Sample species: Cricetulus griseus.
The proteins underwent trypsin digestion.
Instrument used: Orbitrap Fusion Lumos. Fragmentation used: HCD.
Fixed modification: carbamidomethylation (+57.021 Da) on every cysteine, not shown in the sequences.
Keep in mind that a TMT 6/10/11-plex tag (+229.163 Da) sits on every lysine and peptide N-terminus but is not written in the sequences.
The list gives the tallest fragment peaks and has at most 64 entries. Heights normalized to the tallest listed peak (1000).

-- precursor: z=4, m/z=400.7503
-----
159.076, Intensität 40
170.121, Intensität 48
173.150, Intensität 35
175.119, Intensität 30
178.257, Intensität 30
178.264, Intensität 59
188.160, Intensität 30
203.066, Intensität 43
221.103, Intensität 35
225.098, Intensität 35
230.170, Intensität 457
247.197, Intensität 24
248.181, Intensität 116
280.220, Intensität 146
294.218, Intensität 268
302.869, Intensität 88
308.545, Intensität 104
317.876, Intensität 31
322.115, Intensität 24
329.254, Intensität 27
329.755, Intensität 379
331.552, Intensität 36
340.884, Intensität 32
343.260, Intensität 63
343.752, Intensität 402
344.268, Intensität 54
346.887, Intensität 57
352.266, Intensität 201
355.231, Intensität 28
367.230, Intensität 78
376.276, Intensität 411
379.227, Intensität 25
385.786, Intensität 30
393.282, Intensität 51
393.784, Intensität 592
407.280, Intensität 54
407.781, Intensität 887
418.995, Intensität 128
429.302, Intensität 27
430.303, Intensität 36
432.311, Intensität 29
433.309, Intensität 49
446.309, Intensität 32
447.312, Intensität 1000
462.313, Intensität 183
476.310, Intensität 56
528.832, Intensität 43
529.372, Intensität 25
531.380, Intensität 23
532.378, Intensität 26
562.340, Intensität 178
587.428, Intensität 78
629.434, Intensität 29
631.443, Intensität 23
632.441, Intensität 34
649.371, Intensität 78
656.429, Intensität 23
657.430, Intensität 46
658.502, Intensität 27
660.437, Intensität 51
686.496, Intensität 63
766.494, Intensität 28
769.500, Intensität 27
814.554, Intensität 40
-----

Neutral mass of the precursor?
Computed: 1598.972 Da. Method: (m/z − 1.00728) × 4.

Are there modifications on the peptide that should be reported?
Yes, the peptide has deamidation on N6.

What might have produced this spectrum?
* KVQHSN[Deamidated]AK (confidence 99%)

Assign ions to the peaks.
447.312 -> y(2), 407.781 -> b(3)^2+, 230.170 -> tag ion, 376.276 -> y(1), 343.752 -> b(2)^2+, 294.218 -> b(1)^2+, 562.340 -> y(3), 649.371 -> y(4), 587.428 -> b(1), 686.496 -> b(2), 346.887 -> b(5)^3+, 476.310 -> b(4)^2+, 203.066 -> SN[Deamidated] internal, 814.554 -> b(3), 225.098 -> HS internal, 317.876 -> b(4)^3+, 658.502 -> a(2), 429.302 -> y(2)-H2O

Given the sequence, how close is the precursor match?
Against the calculated m/z of 400.7501, the error is +0.5 ppm.

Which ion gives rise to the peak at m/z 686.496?
What appears at m/z 686.496 is b(2), namely the first 2 residues (KV), charge 1+.